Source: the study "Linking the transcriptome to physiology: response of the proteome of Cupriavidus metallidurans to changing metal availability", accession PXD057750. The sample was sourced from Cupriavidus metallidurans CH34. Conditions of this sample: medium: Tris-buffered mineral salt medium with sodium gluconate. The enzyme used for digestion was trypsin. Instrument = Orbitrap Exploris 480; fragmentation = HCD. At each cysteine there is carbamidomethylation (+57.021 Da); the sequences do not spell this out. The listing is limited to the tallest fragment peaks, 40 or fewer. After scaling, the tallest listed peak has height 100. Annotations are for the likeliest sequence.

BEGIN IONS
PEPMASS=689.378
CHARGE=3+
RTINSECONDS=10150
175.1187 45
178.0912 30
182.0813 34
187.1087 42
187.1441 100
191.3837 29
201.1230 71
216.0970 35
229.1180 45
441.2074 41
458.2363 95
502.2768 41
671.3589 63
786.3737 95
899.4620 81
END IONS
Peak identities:
y1 +R: 175.1187
y4 +PAD: 458.2363
y6 +NV: 671.3589
y7 +D: 786.3737
y8 +I: 899.4620
y4-NH3: 441.2074
a2: 187.1441
internal ID-CO: 201.1230
internal ID: 229.1180
Putative peptide: TLEQELLQVLIDNVPADR
Reliability: probable
Mods: none | Chemical formula: C90H152N24O31 | Explained intensity: 75% | Bond coverage: 5 of 17 | Protein: Protein phosphatase CheZ (cheZ, Q1LH09) | Protein positions: 156-173 | Order taken from the database: T1-L10, N13-V14, P15-D17